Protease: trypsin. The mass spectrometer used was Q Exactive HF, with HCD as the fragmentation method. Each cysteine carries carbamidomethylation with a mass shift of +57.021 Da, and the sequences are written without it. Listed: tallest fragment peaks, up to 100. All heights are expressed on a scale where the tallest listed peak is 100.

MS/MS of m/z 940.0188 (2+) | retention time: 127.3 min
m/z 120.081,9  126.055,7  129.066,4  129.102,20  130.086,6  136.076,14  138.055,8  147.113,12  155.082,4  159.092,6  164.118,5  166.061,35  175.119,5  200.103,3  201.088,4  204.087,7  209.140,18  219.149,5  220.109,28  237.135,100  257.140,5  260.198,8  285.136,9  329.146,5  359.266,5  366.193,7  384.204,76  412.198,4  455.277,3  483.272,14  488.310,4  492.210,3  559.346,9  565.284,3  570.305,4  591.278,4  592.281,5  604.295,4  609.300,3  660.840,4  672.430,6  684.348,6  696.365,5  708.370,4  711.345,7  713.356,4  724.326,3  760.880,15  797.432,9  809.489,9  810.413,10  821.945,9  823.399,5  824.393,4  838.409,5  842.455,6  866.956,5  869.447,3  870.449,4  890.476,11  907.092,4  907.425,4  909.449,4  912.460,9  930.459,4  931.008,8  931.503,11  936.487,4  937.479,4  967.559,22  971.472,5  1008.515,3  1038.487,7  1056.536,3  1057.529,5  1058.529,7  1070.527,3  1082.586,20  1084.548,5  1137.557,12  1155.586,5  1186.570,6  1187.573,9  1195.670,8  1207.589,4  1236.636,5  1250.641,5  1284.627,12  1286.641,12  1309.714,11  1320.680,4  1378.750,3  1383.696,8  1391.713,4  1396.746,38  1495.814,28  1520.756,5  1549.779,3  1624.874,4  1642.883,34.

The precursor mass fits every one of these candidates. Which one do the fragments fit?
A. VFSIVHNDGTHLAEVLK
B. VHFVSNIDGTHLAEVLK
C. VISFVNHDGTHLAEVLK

(B)

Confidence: 99%
Peak labels:
120.081,immonium F
129.102,y1-H2O+
130.086,y1-NH3+
147.113,y1+
201.088,int AE
209.140,a2+
237.135,b2+
257.140,int HF-CO
260.198,y2+
285.136,int HF
359.266,y3+
366.193,b3-H2O+
384.204,b3+
455.277,a4+
483.272,b4+
488.310,y4+
559.346,y5+
570.305,b5+
604.295,b11++
660.840,b12++
672.430,y6+
684.348,b6+
696.365,b13++
760.880,b14++
797.432,b7+
809.489,y7+
810.413,b15++
821.945,y15++
866.956,b16++
890.476,y16++
912.460,b8+
931.008,parent-H2O++
931.503,parent-NH3++
967.559,y9+
1070.527,b10+
1082.586,y10+
1195.670,y11+
1207.589,b11+
1309.714,y12+
1320.680,b12+
1391.713,b13+
1396.746,y13+
1495.814,y14+
1520.756,b14+
1624.874,y15-H2O+
1642.883,y15+